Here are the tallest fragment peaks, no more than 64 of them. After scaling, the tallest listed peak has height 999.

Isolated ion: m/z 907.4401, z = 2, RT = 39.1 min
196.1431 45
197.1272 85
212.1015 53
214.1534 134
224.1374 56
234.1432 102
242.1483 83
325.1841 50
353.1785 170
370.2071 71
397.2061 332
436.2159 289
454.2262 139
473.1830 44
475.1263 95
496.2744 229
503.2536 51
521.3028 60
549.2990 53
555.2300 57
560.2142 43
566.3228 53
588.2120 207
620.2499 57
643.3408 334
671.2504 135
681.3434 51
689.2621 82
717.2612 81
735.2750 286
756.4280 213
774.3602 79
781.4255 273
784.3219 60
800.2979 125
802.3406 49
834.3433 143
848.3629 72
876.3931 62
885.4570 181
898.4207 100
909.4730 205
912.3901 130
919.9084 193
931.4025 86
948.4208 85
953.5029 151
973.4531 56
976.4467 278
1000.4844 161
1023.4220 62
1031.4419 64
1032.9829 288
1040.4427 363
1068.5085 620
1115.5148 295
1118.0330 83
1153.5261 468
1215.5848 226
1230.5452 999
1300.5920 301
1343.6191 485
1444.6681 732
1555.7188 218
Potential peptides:
1. QLQTIDDDELFVYSK	99%
Modifications: none | Monoisotopic mass: 1812.8782 Da | Bond coverage: 12 of 14 | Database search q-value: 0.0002 | Measured neutral mass: 1812.866 Da | Stretches of unproven order: Q1-L2, S14-K15
Identified fragments: 214.1534 -> a(2), 224.1374 -> b(2)-H2O, 234.1432 -> y(2), 242.1483 -> b(2), 353.1785 -> b(3)-NH3, 370.2071 -> b(3), 397.2061 -> y(3), 454.2262 -> b(4)-NH3, 473.1830 -> int DDEL, 475.1263 -> int DDDE, 496.2744 -> y(4), 566.3228 -> b(5)-H2O, 643.3408 -> y(5), 681.3434 -> b(6)-H2O, 756.4280 -> y(6), 885.4570 -> y(7), 898.4207 -> parent-H2O^2, 912.3901 -> b(8)-NH3, 1000.4844 -> y(8), 1040.4427 -> b(9)-H2O, 1115.5148 -> y(9), 1153.5261 -> b(10)-H2O, 1230.5452 -> y(10), 1300.5920 -> b(11)-H2O, 1343.6191 -> y(11), 1444.6681 -> y(12), 1555.7188 -> y(13)-NH3

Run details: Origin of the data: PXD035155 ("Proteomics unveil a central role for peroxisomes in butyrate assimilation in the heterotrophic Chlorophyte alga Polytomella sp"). Sample from Polytomella sp. SAG 198.80. Experimental condition: strain: SAG 198.80; material: cells; medium: HAP medium with acetate (1 gC/L); time: exponential growth phase. Peptides were generated by digestion with trypsin. The instrument was Q Exactive HF.